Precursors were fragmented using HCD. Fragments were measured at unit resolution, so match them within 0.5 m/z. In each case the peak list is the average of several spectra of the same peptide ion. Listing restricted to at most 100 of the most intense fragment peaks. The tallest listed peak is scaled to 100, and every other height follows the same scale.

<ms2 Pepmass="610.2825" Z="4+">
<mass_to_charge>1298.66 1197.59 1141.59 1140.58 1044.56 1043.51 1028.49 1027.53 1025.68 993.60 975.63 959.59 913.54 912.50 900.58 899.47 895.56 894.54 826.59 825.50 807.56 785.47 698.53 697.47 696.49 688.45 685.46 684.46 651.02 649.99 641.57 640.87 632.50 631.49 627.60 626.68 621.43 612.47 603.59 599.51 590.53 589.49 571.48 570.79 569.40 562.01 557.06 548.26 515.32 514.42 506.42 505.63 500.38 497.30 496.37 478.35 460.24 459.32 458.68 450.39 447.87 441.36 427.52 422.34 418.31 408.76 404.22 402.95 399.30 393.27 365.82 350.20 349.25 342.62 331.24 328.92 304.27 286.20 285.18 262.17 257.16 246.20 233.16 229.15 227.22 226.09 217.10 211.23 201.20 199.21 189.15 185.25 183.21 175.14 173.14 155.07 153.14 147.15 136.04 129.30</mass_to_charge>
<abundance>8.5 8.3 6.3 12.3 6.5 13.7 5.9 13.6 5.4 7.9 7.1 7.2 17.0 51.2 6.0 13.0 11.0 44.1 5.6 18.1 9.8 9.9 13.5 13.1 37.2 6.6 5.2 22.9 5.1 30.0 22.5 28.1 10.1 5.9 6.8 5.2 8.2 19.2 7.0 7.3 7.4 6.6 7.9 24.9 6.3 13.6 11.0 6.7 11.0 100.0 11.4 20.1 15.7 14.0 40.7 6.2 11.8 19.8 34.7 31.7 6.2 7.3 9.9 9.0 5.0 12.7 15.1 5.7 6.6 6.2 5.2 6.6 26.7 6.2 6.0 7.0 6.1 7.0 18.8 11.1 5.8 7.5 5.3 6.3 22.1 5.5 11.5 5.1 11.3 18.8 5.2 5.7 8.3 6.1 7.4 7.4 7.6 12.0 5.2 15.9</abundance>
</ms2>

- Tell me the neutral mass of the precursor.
  2437.101 Da, the result of (m/z minus 1.00728) times 4.

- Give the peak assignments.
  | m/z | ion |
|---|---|
| 147.15 | y1 |
| 175.14 | y3 2+ |
| 257.16 | a2 |
| 262.17 | y2 |
| 285.18 | b2 |
| 328.92 | b5 2+ |
| 331.24 | y3-H2O |
| 349.25 | y3 |
| 350.20 | y3 M+1 |
| 393.27 | b6 2+ |
| 404.22 | b3-H2O |
| 422.34 | b3 |
| 450.39 | b7 2+ |
| 478.35 | y4-H2O |
| 496.37 | y4 |
| 497.30 | y4 M+1 |
| 514.42 | b8 2+ |
| 562.01 | y10-H2O 2+ or b9-H2O 2+ |
| 569.40 | b4 |
| 570.79 | y10 2+ or b9 2+ |
| 599.51 | y11 2+ |
| 612.47 | b10-H2O 2+ |
| 621.43 | b10 2+ |
| 640.87 | b11-H2O 2+ or y12-H2O 2+ |
| 649.99 | y12 2+ or b11 2+ |
| 696.49 | y6 |
| 697.47 | y6 M+1 |
| 698.53 | b12 2+ |
| 785.47 | b6 |
| 807.56 | b14 2+ |
| 825.50 | y7 |
| 826.59 | y7 M+1 |
| 894.54 | y8-H2O |
| 895.56 | y8-H2O M+1 |
| 899.47 | b7 |
| 900.58 | b7 M+1 |
| 912.50 | y8 |
| 913.54 | y8 M+1 |
| 1027.53 | b8 |
| 1028.49 | b8 M+1 |
| 1043.51 | y9 |
| 1044.56 | y9 M+1 |
| 1140.58 | y10 or b9 |
| 1197.59 | y11 |
| 1298.66 | y12 or b11 |

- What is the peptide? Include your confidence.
  1) HFHFSENQLTGPMSESLFSDK (confident, 99%)

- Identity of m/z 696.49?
  The ion y6 accounts for m/z 696.49: the last 6 residues (SLFSDK), charge 1+.

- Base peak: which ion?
  The peak at m/z 514.42 comes from b8 2+, that is, the first 8 residues (HFHFSENQ), charge 2+.

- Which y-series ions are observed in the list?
  y1, y2, y3, y4, y6, y7, y8, y9 and y11.